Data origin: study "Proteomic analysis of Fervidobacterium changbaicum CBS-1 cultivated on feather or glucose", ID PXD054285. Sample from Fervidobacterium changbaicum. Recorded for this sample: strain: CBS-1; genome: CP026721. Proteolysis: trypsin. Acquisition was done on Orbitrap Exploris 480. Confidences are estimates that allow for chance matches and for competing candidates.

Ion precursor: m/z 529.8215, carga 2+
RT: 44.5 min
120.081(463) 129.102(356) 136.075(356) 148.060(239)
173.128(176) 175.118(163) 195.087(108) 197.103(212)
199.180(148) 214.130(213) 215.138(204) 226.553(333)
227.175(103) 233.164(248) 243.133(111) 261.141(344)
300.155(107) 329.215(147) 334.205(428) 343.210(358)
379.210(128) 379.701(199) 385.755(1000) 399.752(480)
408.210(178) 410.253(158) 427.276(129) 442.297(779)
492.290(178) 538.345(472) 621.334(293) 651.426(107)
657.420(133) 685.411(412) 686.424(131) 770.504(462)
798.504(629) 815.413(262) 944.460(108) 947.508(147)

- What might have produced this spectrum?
  GRPVKFIIE (99%)

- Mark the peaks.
  148.06 → y(1)
261.14 → y(2)
214.13 → b(2)
410.25 → b(4)
538.35 → b(5)
685.41 → b(6)
343.21 → b(6)^2+
798.50 → b(7)
399.75 → b(7)^2+
243.13 → y(2)-H2O
197.10 → b(2)-NH3
334.21 → b(6)-H2O^2+
657.42 → a(6)
770.50 → a(7)
199.18 → internal II-CO
227.18 → internal II
120.08 → imm F